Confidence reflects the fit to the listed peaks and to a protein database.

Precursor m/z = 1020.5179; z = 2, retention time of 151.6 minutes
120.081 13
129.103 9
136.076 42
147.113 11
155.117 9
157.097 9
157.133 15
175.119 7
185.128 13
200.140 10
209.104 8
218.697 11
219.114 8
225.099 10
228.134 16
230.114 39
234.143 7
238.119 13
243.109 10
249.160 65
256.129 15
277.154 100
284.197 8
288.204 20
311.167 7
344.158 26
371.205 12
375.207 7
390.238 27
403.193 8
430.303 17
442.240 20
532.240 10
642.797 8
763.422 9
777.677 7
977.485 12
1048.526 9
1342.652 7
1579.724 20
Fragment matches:
147.11 → y1 +K
234.14 → y2 +S
371.21 → y3 +H
442.24 → y4 +A
977.49 → y9
1048.53 → y10 +A
277.15 → b2 +IY
390.24 → b3 +L
129.10 → y1-H2O
249.16 → a2
157.13 → int LA-CO
185.13 → int LA
209.10 → int AH
219.11 → int AF
225.10 → int HS
238.12 → int APS-H2O
256.13 → int APS
532.24 → int PSAFE
120.08 → immonium F
136.08 → immonium Y
What it could be:
1. IYLAPSAFEAGFMSIAHSK, probability 90%
Molecular formula: C95H142N22O26S
Precursor mass error: +1.3 ppm
Share of listed intensity explained: 62%
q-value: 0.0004
Protein: Glutamate-1-semialdehyde 2,1-aminomutase (hemL, B4EUE1)
Organism: Proteus mirabilis
Order taken from the database: I1-Y2, A4-E9, G11-I15

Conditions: The study's record names Candida albicans and Proteus mirabilis HI4320. Recorded for this sample: strain: HI4320; medium: KBM cell culture medium; treatment: none (unconditioned medium); time: 5 h. Proteins were cut into peptides with trypsin. Tandem mass spectra were obtained on Q Exactive HF.